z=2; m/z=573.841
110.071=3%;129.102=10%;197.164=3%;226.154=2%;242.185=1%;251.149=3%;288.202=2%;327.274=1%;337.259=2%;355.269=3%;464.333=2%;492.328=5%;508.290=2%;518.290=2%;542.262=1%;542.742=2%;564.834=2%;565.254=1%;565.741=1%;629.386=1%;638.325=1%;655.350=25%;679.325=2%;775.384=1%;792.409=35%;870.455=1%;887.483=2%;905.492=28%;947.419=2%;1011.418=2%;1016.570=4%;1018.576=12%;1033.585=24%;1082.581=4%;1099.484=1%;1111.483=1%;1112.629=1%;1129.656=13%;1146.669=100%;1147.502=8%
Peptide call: KLLHHTERL
Conf.: confident
Bond coverage: 7 of 8 | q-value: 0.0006 | Protein match: Angiogenic factor with G patch and FHA domains 1 (AGGF1, Q8N302) | Order not fixed by the main ion series: T6-E7
Interpreted peaks: 110.07 is immonium H, 242.19 is b2, 251.15 is internal LH, 288.20 is y2, 327.27 is a3, 337.26 is b3-H2O, 355.27 is b3, 464.33 is a4, 492.33 is b4, 508.29 is b8(2+), 518.29 is y4, 564.83 is p-H2O(2+), 629.39 is b5, 638.33 is y5-NH3, 655.35 is y5, 775.38 is y6-NH3, 792.41 is y6, 887.48 is y7-H2O, 905.49 is y7, 1018.58 is y8, 1146.67 is p

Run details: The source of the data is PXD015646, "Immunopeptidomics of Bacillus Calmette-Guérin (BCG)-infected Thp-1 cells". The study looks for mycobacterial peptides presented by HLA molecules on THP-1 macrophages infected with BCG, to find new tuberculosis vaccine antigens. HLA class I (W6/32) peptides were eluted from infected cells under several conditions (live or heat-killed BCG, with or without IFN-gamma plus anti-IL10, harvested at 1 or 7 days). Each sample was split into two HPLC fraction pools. The peptides were measured without protease digestion. Data acquired on Orbitrap Fusion Lumos.